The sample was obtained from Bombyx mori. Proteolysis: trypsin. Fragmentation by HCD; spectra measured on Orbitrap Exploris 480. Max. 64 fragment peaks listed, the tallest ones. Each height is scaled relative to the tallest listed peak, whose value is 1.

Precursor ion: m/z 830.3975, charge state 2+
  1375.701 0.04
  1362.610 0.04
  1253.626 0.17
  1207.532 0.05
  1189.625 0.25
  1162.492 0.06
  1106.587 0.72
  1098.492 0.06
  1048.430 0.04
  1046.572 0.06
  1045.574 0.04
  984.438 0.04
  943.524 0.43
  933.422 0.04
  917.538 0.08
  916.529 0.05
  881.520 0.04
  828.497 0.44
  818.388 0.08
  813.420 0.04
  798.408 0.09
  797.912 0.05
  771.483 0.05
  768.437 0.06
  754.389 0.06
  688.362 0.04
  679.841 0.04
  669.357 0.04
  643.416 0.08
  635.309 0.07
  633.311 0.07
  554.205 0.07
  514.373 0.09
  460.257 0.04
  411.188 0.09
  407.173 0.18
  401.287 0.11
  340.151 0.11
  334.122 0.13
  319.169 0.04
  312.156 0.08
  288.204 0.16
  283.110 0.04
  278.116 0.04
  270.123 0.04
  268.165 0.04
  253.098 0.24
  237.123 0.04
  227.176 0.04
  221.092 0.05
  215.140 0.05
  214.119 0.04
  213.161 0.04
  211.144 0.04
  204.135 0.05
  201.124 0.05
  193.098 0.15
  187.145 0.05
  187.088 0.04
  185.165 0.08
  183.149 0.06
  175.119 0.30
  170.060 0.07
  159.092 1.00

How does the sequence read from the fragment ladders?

Precursor m/z 830.3975 at 2+ works out to 1658.780 Da neutral mass.

In the y series, reading runs from the C-terminus and begins at water plus a proton (19.018):
y1 175.119: +156.101 = R
y2 288.204: +113.085 = L/I
y3 401.287: +113.083 = L/I
y4 514.373: +113.086 = L/I
y5 643.416: +129.043 = E
y7 828.497: +185.081 = maybe A + N, or G + Q; order not shown
y8 943.524: +115.027 = D
y9 1106.587: +163.063 = Y
y10 1253.626: +147.039 = M(+15.99)
From the last y ion up to MH+: 406.16 = an unread stretch

The b series is read from the N-terminus and starts from a proton (1.007):
b2 221.092: +220.085 = maybe G + Y; order not shown
b3 407.173: +186.081 = W
b4 554.205: +147.032 = M(+15.99)

Combined: [220.085]WM[+15.9949]YD[185.081]ELLLR. These steps give only the mass of each gap. I and L are not distinguished.

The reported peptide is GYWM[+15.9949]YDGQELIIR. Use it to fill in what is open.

- GY: calculated 220.085, observed 220.085
- GQ: calculated 185.080, observed 185.081
The peptide's calculated mass is 1658.776 Da.

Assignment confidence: 0.99
Annotated peaks: 175.119 y1, 288.204 y2, 401.287 y3, 514.373 y4, 643.416 y5, 828.497 y7, 943.524 y8, 1106.587 y9, 1253.626 y10, 221.092 b2, 407.173 b3, 554.205 b4, 1189.625 y10-CH4SO, 1375.701 y11-CH4SO, 193.098 a2, 227.176 LI internal, 334.122 WM[+15.9949] internal, 159.092 imm(W)